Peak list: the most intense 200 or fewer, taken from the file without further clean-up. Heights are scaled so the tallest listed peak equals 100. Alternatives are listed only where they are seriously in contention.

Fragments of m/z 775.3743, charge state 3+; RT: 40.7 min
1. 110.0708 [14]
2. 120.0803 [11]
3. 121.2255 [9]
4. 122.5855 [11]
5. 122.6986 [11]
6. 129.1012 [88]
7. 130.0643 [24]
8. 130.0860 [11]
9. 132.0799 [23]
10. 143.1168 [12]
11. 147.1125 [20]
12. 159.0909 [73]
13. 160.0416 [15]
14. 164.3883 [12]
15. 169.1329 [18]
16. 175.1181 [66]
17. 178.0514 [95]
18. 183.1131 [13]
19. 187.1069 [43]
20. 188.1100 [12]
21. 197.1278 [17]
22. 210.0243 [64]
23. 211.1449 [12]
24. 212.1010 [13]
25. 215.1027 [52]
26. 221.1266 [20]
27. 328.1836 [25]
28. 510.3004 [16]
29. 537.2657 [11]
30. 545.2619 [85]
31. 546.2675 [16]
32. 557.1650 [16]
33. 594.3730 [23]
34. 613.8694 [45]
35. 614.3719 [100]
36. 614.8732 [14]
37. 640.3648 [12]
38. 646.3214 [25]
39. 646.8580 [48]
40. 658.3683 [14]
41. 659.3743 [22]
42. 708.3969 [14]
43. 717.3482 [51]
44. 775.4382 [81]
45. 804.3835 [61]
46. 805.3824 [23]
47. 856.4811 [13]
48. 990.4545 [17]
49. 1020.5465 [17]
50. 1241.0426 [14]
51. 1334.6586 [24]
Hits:
* VLRPQPVDDAGADWSATPGTDR	90%
Calculated monoisotopic mass: 2323.1193 Da
Precursor mass error: -7.8 ppm
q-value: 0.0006
Measured neutral mass: 2323.101 Da
Explained peaks: 159.0909 imm(W), 175.1181 y1, 537.2657 int PQPVD, 545.2619 y5, 546.2675 y5 13C, 594.3730 b5, 646.3214 y6, 717.3482 y7, 804.3835 y8, 805.3824 y8 13C, 990.4545 y9, 1020.5465 b9, 1334.6586 b13

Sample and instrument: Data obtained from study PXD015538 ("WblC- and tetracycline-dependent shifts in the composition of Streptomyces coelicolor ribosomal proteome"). The sample material stems from Streptomyces coelicolor A3(2). The proteins had been digested by trypsin. How were the spectra acquired? On Q Exactive, using HCD.